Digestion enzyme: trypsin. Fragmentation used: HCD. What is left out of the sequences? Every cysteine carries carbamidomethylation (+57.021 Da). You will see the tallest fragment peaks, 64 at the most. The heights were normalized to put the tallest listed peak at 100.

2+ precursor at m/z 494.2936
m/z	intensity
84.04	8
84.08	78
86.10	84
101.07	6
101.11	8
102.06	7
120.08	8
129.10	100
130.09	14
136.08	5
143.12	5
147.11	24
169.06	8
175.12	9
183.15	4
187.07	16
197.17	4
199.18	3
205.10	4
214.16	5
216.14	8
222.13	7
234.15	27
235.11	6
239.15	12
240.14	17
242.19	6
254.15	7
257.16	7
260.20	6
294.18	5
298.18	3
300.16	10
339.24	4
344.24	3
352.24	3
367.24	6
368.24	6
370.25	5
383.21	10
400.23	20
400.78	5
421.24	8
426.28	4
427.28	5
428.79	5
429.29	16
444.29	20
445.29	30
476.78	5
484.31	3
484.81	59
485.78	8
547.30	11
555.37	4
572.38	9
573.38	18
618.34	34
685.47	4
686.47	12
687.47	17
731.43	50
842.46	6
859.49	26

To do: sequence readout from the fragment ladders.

Precursor neutral mass is 986.573 Da (m/z 494.2936, charge state 2+).

y series | from C-terminus | start H2O + H+ (19.018):
y1 175.12: +156.10 = R
y3 400.23: +225.11 = a gap (could be P + Q, in either order)
y4 547.30: +147.07 = F
y5 618.34: +71.04 = A
y6 731.43: +113.09 = L/I
y7 859.49: +128.06 = Q
Last y -> MH+ (whole peptide): 128.09 = K

Series: b; read from: N-terminus; start: a proton (1.007):
b2 257.16: +256.15 = a gap (could be K + Q, in either order)
b3 370.25: +113.09 = L/I

Reading, N- to C-terminus: KQLAF<225.11>R (unresolved stretches are given as masses). L is written for L/I.

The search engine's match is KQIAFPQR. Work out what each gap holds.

225.11 Da is PQ, whose residues add up to 225.111.
Whole peptide: calculated 986.566 Da, measured 986.573.

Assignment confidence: almost certain
Marked peaks:
175.12 → y1
400.23 → y3
547.30 → y4
618.34 → y5
731.43 → y6
859.49 → y7
257.16 → b2
370.25 → b3
383.21 → y3-NH3
842.46 → y7-NH3
239.15 → b2-H2O
240.14 → b2-NH3
352.24 → b3-H2O
101.11 → a1
485.78 → p-NH3(2+)
84.04 → Imm-Q-NH3
84.08 → Imm-K-NH3
86.10 → Imm-L/I
101.07 → Imm-Q
120.08 → Imm-F
Looks chimeric with: EGIIKPISK (2+), giving y1 147.11, b2 187.07, y2 234.15, b3 300.16, y4 444.29, y5 572.38, y6 685.47